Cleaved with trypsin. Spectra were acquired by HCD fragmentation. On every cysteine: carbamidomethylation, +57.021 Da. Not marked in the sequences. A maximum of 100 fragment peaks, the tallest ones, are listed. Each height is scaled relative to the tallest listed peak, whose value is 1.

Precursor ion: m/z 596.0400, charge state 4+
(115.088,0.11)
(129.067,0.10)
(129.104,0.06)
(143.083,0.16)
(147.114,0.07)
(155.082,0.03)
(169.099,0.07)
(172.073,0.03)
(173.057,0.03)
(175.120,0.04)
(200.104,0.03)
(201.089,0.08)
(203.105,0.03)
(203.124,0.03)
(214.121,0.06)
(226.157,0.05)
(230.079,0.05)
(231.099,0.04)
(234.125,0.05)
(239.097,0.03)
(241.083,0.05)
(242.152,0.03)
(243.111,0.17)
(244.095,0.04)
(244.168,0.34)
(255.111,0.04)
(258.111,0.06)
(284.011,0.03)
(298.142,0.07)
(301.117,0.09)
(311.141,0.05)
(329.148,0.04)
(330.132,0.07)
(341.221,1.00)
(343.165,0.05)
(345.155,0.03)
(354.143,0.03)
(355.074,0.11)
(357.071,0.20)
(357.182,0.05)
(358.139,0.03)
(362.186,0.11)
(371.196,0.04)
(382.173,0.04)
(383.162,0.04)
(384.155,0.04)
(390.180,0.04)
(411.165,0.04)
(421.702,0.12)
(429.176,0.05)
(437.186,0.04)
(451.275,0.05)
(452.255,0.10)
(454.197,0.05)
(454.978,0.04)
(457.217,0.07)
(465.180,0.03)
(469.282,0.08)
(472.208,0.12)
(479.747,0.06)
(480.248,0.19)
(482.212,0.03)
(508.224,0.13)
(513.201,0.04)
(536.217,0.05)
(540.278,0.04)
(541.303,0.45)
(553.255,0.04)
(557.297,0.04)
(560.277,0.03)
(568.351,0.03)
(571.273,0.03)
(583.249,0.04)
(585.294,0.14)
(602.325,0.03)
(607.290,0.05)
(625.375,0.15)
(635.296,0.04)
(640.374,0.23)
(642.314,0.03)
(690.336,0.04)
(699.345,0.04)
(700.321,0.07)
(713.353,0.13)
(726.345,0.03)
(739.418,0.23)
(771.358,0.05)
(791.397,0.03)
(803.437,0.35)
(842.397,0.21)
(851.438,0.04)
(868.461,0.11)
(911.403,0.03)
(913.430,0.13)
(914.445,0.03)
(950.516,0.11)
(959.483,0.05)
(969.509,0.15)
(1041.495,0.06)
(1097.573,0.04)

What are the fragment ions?
y1	147.114
y2	244.168
y3	341.221
y4	469.282
y5	568.351
y6	625.375
y7	739.418
y8	868.461
y9	969.509
y11	1097.573
y15^2	699.345
b2	143.083
b3	214.121
b4	343.165
b5	472.208
b6	585.294
b7	713.353
b8	842.397
b9	913.430
b11	1041.495
y1-18	129.104
y2-18	226.157
y4-17	452.255
y8-17	851.438
y11-18^2	540.278
y15-18^2	690.336
y16-17^2	726.345
b5-18	454.197
a2	115.088
a6	557.297
AG internal	129.067
NG internal	172.073
GD internal	173.057
AAG internal	200.104
AE internal	201.089
TE-28 internal	203.105
GDG internal	230.079
TE internal	231.099
LQ internal	242.152
EN internal	244.095
QE internal	258.111
ENG internal	301.117
QEA-18 internal	311.141
QEA internal	329.148
AEE internal	330.132
ELQ internal	371.196

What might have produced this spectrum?
AAAEELQEAAGAGDGATENGVQPPK
Confidence: secure, 99%
Next best: n/a